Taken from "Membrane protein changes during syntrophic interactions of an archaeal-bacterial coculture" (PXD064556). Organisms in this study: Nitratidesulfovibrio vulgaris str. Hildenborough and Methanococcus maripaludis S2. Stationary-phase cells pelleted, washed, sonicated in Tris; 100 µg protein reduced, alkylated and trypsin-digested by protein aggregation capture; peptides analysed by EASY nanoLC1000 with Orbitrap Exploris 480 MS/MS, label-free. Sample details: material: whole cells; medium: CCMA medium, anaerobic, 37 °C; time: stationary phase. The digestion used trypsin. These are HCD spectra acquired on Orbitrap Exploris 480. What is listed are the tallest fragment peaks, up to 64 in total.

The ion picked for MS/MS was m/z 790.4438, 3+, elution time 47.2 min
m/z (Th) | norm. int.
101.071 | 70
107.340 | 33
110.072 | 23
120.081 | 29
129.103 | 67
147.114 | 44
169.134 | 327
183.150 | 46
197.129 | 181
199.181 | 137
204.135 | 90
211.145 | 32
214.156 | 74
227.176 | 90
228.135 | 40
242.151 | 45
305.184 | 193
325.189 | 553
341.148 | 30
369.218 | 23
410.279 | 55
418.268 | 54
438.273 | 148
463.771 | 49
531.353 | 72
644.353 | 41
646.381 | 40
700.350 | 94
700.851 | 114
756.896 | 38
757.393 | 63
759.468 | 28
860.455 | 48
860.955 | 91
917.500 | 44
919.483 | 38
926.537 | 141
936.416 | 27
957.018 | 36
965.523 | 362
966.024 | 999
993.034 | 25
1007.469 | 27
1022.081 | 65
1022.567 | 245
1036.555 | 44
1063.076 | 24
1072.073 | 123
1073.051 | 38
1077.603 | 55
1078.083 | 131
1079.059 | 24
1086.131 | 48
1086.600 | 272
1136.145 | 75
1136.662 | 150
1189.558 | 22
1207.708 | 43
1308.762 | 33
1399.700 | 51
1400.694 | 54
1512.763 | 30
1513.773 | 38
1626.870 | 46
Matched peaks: y8 = 926.537; y8^2+ = 463.771; y11 = 1207.708; y12 = 1308.762; y18^2+ = 993.034; y19^2+ = 1036.555; y20^2+ = 1072.073; b2 = 227.176; a2 = 199.181; imm. H = 110.072; imm. F = 120.081
Shortlist:
* LLASGFSFTHTAPIPALEDILR | 90%
Modified residues: none; Elemental formula: C110H173N27O31; Theoretical neutral mass: 2368.2791 Da; Share of listed intensity explained: 12%; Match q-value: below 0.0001; Protein: NAD-dependent epimerase/dehydratase (DVU_2932, Q727C3); Residues: 285-306; Measured neutral mass: 2368.310 Da